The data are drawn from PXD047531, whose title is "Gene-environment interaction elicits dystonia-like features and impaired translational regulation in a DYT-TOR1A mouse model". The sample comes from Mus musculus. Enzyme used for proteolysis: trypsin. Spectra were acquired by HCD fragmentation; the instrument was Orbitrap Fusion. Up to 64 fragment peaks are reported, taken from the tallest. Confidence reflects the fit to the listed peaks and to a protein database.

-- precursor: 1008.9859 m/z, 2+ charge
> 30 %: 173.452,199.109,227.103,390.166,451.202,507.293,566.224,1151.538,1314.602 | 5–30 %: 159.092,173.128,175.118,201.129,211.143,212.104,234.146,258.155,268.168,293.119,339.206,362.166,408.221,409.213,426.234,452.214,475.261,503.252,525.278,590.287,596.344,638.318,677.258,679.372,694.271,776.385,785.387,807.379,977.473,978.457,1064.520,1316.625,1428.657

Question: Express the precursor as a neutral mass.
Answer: A neutral mass of 2015.957 Da follows from (m/z − 1.00728) × 2.

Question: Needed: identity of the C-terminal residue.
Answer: K (lysine).

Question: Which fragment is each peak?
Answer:
  234.15 y2+
  451.20 y4+
  566.22 y5+
  694.27 y6+
  807.38 y7+
  977.47 y9+
  1064.52 y10+
  1151.54 y11+
  1314.60 y12+
  590.29 b5+
  677.26 y6-NH3+
  409.21 b4-H2O+
  173.13 a2+
  390.17 internal PEY
  503.25 internal LPEY

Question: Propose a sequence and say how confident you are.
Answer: SLPEYLYSSGLLQDC(+57.02)GSK (near certain, 99%)

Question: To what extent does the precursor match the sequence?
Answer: We calculate m/z 1008.9828, so the error is +3.1 ppm.